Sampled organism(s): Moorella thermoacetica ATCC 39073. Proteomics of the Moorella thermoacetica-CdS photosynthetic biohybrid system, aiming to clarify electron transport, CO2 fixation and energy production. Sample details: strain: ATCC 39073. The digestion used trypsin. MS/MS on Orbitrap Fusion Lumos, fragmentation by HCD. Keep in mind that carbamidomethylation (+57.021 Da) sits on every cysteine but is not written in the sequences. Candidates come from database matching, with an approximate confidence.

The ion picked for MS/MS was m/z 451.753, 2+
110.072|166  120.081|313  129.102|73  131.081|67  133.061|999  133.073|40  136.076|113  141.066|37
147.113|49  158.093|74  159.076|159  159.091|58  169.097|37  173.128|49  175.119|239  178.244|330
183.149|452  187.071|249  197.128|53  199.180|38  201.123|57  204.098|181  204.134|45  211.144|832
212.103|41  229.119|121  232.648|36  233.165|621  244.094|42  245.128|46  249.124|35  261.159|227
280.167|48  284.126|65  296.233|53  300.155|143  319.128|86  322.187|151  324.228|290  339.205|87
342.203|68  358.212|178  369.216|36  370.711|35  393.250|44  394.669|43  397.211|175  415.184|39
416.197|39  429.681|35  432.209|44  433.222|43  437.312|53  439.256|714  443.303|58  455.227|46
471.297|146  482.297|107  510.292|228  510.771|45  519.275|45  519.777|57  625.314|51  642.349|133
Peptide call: LFPLIDAN (medium, 70%); alternatively LFPIIDAN (very low, 25%)
The sequence fits with Ile and with Leu.
Observed mass: 901.491 Da
Peak assignments (first sequence):
120.08	immonium F
133.06	y(1)
187.07	y(2)-NH3
204.10	y(2)
233.17	a(2)
261.16	b(2)
300.16	int. IDA
319.13	y(3)
324.23	int. PLI
342.20	int. LID
358.21	b(3)
415.18	y(4)-NH3
432.21	y(4)
439.26	int. PLID
443.30	a(4)
471.30	b(4)
510.29	int. PLIDA
625.31	y(6)-NH3
642.35	y(6)